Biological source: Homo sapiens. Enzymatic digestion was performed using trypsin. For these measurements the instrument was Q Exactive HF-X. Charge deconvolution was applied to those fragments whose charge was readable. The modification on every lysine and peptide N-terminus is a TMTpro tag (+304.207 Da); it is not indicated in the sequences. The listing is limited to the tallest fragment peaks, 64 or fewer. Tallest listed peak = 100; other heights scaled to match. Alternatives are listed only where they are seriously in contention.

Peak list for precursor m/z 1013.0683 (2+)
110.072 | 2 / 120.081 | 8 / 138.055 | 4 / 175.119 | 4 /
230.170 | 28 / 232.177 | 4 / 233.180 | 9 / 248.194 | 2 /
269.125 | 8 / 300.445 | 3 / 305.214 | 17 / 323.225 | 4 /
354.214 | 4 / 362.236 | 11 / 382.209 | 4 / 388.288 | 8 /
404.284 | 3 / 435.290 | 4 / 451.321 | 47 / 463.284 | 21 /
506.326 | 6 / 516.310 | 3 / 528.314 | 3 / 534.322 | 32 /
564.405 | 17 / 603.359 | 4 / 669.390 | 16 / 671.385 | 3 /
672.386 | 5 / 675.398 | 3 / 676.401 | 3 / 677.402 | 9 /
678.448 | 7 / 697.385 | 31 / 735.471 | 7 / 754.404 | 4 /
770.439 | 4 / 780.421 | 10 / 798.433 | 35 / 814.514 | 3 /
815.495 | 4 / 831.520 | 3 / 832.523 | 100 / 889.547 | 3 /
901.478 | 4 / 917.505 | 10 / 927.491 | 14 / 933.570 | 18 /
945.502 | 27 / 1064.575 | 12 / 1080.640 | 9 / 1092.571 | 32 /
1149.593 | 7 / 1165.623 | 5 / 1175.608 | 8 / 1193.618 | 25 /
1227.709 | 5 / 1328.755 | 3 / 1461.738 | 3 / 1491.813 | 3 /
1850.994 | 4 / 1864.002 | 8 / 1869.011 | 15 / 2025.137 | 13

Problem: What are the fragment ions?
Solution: Imm-F at 120.081, internal PGN at 269.125, tag ion at 305.214, b1 at 362.236, internal PGNL at 382.209, a2 at 435.290, y1 at 451.321, b2 at 463.284, a3 at 506.326, b3-18 at 516.310, b3 at 534.322, y2 at 564.405, a4 at 669.390, y3 at 678.448, b4 at 697.385, y4 at 735.471, a5 at 770.439, b5-18 at 780.421, b5 at 798.433, y5-17 at 815.495, y5 at 832.523, a6 at 917.505, b6-18 at 927.491, y6 at 933.570, b6 at 945.502, a7 at 1064.575, y7 at 1080.640, b7 at 1092.571, a8 at 1165.623, b8-18 at 1175.608, b8 at 1193.618, y8 at 1227.709, y9 at 1328.755, b11 at 1461.738, y10 at 1491.813, prec at 2025.137

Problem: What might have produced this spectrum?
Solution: GTAYTFFTPGNLK [99%]

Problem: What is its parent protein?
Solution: Probable ATP-dependent RNA helicase DDX17 (DDX17, Q92841), residues 516 to 528.

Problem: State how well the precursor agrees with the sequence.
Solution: Against the calculated m/z of 1013.0687, the error is -0.4 ppm.

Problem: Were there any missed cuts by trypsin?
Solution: None were missed.